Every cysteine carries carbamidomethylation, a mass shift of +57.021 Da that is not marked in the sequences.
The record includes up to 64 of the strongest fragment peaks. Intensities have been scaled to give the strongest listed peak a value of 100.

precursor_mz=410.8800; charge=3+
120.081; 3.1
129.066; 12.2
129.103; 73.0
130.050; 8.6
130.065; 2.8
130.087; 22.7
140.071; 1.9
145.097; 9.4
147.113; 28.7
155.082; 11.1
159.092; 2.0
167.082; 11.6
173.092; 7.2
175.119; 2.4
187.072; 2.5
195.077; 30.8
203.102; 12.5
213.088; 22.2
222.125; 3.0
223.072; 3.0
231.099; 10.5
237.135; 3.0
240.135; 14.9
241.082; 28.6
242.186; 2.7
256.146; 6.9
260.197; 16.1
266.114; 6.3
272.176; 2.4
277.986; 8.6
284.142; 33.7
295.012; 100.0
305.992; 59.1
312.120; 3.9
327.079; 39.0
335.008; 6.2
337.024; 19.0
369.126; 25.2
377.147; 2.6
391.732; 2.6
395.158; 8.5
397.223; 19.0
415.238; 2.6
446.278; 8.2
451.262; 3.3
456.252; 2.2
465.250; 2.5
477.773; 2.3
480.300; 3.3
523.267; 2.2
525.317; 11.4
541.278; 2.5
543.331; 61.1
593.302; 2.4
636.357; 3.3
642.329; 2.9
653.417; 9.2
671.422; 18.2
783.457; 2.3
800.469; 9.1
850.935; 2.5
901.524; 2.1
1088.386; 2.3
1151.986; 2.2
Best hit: EEATEKPWLK, probability 90%
Mods: none; Calculated mass: 1229.6292 Da; Precursor mass error: -9.0 ppm; Bond coverage: 7 of 9; Measured neutral mass: 1229.618 Da; Stretches of unproven order: E1-A3
Peak assignments:
129.10,y1-H2O
130.09,y1-NH3
147.11,y1
159.09,imm(W)
231.10,a2
241.08,b2-H2O
242.19,y2-H2O
260.20,y2
312.12,b3-H2O
391.73,y6-H2O^2
397.22,int. PWL
446.28,y3
451.26,y7^2
477.77,y8-H2O^2
525.32,y4-H2O
541.28,int. EKPW
543.33,y4
671.42,y5
800.47,y6
901.52,y7

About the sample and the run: The sample is from Homo sapiens. The proteins had been digested by trypsin. Fragmentation was carried out by HCD.